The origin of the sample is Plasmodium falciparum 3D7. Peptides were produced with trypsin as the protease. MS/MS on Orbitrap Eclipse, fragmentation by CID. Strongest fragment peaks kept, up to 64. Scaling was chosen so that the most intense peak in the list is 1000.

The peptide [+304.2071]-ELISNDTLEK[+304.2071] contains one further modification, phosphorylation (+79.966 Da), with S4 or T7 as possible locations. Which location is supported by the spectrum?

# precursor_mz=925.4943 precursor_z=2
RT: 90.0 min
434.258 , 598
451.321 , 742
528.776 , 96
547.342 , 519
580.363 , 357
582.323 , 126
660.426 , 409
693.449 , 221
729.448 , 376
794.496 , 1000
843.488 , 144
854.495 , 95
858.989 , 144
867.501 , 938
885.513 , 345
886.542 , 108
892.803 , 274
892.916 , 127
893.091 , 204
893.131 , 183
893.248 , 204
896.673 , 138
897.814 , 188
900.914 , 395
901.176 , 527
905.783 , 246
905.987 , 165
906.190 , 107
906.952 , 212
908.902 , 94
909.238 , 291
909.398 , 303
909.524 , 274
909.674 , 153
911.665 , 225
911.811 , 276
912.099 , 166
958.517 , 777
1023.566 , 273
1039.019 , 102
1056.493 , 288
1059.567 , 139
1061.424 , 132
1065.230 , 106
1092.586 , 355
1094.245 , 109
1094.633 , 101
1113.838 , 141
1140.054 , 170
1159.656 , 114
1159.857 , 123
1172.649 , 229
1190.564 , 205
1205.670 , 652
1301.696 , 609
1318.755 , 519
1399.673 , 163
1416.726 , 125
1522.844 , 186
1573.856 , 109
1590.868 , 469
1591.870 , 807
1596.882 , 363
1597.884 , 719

Modification at S4 explains y4 at 794.496, y5 at 909.524 and b6 at 1056.493; modification at T7 does not. The site is S4: [+304.2071]-ELIS[+79.9663]NDTLEK[+304.2071].

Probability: 99%
Fragment ions:
451.321  y1
580.363  y2
693.449  y3
794.496  y4
909.524  y5
1023.566  y6
1190.564  y7
1416.726  y9
434.258  b1
547.342  b2
660.426  b3
1056.493  b6
1399.673  b9
1092.586  y7-H3PO4
1205.670  y8-H3PO4
1318.755  y9-H3PO4
729.448  b4-H3PO4
843.488  b5-H3PO4
958.517  b6-H3PO4
1059.567  b7-H3PO4
1172.649  b8-H3PO4
1301.696  b9-H3PO4